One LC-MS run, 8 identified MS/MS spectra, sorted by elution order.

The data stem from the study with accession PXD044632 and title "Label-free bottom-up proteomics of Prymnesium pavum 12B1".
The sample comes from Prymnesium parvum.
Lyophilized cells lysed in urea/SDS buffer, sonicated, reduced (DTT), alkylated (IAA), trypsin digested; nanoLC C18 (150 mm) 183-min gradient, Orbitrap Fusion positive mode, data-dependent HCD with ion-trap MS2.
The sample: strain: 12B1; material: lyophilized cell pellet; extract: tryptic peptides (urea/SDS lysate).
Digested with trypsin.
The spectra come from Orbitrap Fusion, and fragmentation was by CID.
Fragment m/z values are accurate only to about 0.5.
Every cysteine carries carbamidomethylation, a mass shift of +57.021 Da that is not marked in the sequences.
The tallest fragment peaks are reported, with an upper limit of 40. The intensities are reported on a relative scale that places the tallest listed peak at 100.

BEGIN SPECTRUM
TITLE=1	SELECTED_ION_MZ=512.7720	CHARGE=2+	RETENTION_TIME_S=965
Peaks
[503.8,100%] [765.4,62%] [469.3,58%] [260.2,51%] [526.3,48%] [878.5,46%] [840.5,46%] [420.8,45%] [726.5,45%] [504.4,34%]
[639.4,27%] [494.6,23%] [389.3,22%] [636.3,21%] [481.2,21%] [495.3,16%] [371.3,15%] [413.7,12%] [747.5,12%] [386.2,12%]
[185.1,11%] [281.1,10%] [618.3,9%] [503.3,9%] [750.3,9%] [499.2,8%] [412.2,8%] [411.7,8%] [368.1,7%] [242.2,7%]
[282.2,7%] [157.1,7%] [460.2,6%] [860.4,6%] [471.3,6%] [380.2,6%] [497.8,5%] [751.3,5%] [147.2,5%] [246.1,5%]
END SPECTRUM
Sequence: SPNSIHEIK (prob. 99%)
PTMs: none
Theoretical neutral mass: 1023.5349 Da
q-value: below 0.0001
Protein match: Protein kinase domain-containing protein (AB1Y20_015708, A0AB34K279)
Annotation: 147.2 -> y1, 260.2 -> y2, 389.3 -> y3, 526.3 -> y4, 639.4 -> y5, 726.5 -> y6, 840.5 -> y7, 420.8 -> y7 2+, 469.3 -> y8 2+, 185.1 -> b2, 386.2 -> b4, 499.2 -> b5, 636.3 -> b6, 765.4 -> b7, 878.5 -> b8, 242.2 -> y2-H2O, 371.3 -> y3-H2O, 460.2 -> y8-H2O 2+, 281.1 -> b3-H2O, 368.1 -> b4-H2O, 481.2 -> b5-H2O, 618.3 -> b6-H2O, 747.5 -> b7-H2O, 860.4 -> b8-H2O, 157.1 -> a2, 471.3 -> a5, 503.8 -> parent-H2O 2+

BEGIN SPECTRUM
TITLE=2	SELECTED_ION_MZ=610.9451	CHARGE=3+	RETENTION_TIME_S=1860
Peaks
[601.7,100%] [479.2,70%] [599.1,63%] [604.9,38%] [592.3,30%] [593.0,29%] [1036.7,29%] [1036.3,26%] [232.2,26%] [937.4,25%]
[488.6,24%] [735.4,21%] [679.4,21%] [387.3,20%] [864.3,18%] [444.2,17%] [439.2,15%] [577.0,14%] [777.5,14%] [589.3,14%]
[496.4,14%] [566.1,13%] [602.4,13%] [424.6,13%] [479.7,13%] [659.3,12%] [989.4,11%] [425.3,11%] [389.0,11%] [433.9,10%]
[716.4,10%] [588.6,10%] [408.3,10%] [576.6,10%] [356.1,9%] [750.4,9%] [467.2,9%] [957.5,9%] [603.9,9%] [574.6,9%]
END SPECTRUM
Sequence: QLQQHCVGSNSLGCSR (prob. 90%)
PTMs: only the fixed ones
Theoretical neutral mass: 1829.8261 Da
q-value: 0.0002
Protein match: TIL domain-containing protein (AB1Y20_016342, A0AB34ID15)
Annotation: 479.2 -> y4, 592.3 -> y5, 679.4 -> y6, 937.4 -> y9, 599.1 -> y11 2+, 577.0 -> b10 2+, 467.2 -> b8-H2O 2+, 604.9 -> parent-H2O 3+

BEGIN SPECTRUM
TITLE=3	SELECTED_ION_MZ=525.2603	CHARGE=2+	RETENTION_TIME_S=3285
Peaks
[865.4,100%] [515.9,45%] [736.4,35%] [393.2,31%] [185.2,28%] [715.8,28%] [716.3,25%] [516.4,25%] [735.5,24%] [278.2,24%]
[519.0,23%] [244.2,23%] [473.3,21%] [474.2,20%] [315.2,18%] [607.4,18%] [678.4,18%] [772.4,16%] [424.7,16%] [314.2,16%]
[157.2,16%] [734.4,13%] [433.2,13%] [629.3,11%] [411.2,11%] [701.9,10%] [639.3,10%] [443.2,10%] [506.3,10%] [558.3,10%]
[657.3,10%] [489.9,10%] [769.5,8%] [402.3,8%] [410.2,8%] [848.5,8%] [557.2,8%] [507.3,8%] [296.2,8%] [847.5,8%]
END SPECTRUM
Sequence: ALEETIDMK (prob. 99%)
PTMs: none
Theoretical neutral mass: 1048.5111 Da
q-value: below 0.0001
Protein match: ENTH domain-containing protein (AB1Y20_016550, A0AB34ID40)
Annotation: 278.2 -> y2, 393.2 -> y3, 506.3 -> y4, 607.4 -> y5, 736.4 -> y6, 865.4 -> y7, 433.2 -> y7 2+, 489.9 -> y8 2+, 185.2 -> b2, 314.2 -> b3, 443.2 -> b4, 657.3 -> b6, 772.4 -> b7, 847.5 -> y7-H2O, 296.2 -> b3-H2O, 639.3 -> b6-H2O, 157.2 -> a2, 515.9 -> parent-H2O 2+

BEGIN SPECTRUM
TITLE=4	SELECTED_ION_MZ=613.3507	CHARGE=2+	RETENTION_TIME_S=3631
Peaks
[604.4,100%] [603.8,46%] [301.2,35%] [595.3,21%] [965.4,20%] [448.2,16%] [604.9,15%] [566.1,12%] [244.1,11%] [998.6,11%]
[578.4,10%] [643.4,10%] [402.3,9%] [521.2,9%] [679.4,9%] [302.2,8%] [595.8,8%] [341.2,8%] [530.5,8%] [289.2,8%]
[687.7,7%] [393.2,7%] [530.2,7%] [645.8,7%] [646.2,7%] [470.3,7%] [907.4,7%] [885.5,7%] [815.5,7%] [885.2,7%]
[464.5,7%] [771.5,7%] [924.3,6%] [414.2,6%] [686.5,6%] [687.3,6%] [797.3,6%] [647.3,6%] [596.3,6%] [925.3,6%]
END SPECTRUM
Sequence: QVINQLQLNR (prob. 99%)
PTMs: none
Theoretical neutral mass: 1224.6939 Da
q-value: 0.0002
Protein match: MIR domain-containing protein (AB1Y20_006454, A0AB34IY65)
Annotation: 289.2 -> y2, 402.3 -> y3, 530.5 -> y4, 643.4 -> y5, 771.5 -> y6, 885.5 -> y7, 998.6 -> y8, 341.2 -> b3, 679.4 -> b6-NH3, 604.4 -> parent-H2O 2+

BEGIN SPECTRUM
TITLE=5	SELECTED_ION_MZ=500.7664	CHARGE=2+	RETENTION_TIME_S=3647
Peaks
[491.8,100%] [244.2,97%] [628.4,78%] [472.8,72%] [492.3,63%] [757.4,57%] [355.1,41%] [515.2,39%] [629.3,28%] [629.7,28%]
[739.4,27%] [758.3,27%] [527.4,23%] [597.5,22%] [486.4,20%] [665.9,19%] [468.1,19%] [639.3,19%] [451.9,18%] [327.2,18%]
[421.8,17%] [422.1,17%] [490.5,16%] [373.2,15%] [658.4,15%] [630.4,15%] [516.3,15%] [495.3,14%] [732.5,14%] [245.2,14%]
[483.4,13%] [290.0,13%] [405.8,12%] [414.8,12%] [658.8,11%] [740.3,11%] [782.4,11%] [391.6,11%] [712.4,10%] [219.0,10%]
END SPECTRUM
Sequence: GDSLIDGVPK (prob. 99%)
PTMs: none
Theoretical neutral mass: 999.5237 Da
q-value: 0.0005
Protein match: Phosphoglycolate phosphatase (AB1Y20_018274, A0AB34JRA4)
Annotation: 244.2 -> y2, 515.2 -> y5, 628.4 -> y6, 414.8 -> y8 2+, 373.2 -> b4, 486.4 -> b5, 658.4 -> b7, 757.4 -> b8, 739.4 -> b8-H2O, 491.8 -> parent-H2O 2+, 516.3 -> y5 iso1, 629.3 -> y6 iso1, 740.3 -> b8-H2O iso1, 758.3 -> b8 iso1

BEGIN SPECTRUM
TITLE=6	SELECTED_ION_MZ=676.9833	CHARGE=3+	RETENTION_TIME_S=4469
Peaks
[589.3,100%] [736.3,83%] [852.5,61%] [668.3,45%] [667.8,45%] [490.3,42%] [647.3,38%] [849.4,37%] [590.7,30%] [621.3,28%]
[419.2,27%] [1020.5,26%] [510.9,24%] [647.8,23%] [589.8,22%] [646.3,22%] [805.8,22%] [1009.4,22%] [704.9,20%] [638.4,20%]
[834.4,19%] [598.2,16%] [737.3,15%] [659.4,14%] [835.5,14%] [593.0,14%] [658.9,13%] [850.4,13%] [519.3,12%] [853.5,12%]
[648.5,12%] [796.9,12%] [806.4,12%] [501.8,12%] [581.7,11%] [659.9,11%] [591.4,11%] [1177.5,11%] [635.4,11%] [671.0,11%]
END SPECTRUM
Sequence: SGVHVLGTTPACIDMAEDR (prob. 90%)
PTMs: only the fixed ones
Theoretical neutral mass: 2027.9405 Da
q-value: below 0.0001
Protein match: Carbamoyl-phosphate synthase (glutamine-hydrolyzing) (AB1Y20_015083, A0AB34JXG6)
Annotation: 419.2 -> y3, 490.3 -> y4, 621.3 -> y5, 736.3 -> y6, 849.4 -> y7, 1009.4 -> y8, 1177.5 -> y10, 589.3 -> y10 2+, 852.5 -> b9, 1020.5 -> b11, 510.9 -> b11 2+, 590.7 -> b12 2+, 647.3 -> b13 2+, 704.9 -> b14 2+, 805.8 -> b16 2+, 501.8 -> b11-H2O 2+, 638.4 -> b13-H2O 2+, 796.9 -> b16-H2O 2+, 671.0 -> parent-H2O 3+, 737.3 -> y6 iso1, 850.4 -> y7 iso1, 853.5 -> b9 iso1

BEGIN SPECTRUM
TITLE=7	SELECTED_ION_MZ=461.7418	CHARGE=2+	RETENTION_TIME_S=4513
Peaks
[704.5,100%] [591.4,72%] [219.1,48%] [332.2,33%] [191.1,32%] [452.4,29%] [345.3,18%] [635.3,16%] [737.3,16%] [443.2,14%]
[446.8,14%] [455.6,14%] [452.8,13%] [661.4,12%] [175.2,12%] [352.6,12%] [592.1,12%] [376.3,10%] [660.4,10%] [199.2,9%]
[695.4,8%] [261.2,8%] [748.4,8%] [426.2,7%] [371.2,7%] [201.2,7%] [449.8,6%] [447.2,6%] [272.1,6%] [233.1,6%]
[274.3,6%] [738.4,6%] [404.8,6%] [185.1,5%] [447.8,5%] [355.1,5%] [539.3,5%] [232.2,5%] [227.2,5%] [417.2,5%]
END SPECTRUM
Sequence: AFLMDAVR (prob. 99%)
PTMs: none
Theoretical neutral mass: 921.4742 Da
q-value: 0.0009
Protein match: Guanylate cyclase domain-containing protein (AB1Y20_005668, A0AB34J4U1)
Annotation: 175.2 -> y1, 274.3 -> y2, 345.3 -> y3, 591.4 -> y5, 704.5 -> y6, 352.6 -> y6 2+, 426.2 -> y7 2+, 219.1 -> b2, 332.2 -> b3, 748.4 -> b7, 443.2 -> y4-NH3, 417.2 -> y7-H2O 2+, 201.2 -> b2-H2O, 191.1 -> a2, 452.8 -> parent-H2O 2+

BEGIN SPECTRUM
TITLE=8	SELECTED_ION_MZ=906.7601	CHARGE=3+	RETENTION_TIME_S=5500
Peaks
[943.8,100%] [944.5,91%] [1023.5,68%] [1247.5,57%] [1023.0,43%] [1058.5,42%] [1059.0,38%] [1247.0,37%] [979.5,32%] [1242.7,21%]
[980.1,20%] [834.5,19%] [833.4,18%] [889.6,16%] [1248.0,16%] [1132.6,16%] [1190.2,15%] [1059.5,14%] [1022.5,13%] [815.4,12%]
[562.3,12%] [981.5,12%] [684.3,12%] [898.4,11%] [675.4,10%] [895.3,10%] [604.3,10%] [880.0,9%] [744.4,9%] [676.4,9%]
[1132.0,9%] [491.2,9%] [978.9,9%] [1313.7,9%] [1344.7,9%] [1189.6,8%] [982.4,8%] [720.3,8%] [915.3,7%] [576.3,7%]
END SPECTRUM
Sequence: IIDDFASAGADYITFHPEATGHVDR (prob. 90%)
PTMs: none
Theoretical neutral mass: 2717.2722 Da
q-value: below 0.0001
Protein match: Ribulose-phosphate 3-epimerase (AB1Y20_005397, A0AB34J6E3)
Annotation: 684.3 -> y6, 981.5 -> y9, 491.2 -> y9 2+, 915.3 -> y16 2+, 943.8 -> y17 2+, 978.9 -> y18 2+, 1022.5 -> y19 2+, 1132.0 -> y21 2+, 1247.0 -> y23 2+, 604.3 -> b5, 675.4 -> b6, 833.4 -> b8, 744.4 -> b7-H2O, 815.4 -> b8-H2O, 576.3 -> a5